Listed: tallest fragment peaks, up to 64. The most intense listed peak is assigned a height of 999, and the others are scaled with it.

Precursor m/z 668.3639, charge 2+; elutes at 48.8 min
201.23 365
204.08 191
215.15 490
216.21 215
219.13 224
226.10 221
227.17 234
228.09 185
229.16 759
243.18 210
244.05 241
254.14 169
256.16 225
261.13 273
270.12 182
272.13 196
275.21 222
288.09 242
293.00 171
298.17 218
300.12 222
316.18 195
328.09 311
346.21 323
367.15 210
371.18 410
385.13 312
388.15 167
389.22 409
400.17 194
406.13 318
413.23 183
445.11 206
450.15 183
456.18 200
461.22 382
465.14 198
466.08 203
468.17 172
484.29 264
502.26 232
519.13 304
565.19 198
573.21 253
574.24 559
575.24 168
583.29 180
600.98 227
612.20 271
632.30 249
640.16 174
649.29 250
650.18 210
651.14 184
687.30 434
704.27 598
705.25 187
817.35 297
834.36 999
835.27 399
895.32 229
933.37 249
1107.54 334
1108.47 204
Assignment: LDSSVFLLDAAGK
Assignment confidence: 99%
Also possible: none close
Modified residues: none
Matched intensity: 45%
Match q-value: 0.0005
Source protein: General stress protein 16U (yceD, P80875)
Residues: 42-54
Protein's organism: Bacillus subtilis
Stretches of unproven order: L1-D2, G12-K13
Matched peaks: a2 201.23, y2 204.08, b2 229.16, y3 275.21, a3 288.09, b3-H2O 298.17, b3 316.18, y4-H2O 328.09, y4 346.21, b4-H2O 385.13, y5 461.22, b5-H2O 484.29, b5 502.26, y6 574.24, y6 M+1 575.24, b6 649.29, y7 687.30, y8-NH3 817.35, y8 834.36, y8 M+1 835.27, y9 933.37, y11 1107.54, y11 M+1 1108.47

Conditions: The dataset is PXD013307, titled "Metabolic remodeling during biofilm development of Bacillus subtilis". Biological source: Bacillus subtilis subsp. subtilis NCIB 3610 = ATCC 6051 = DSM 10. Experimental condition: strain: NCIB 3610; material: pellicle biofilm cells; time: 32 h. enzyme=trypsin. The method of fragmentation was HCD. Fragment masses are of low resolution, good to about 0.5 m/z.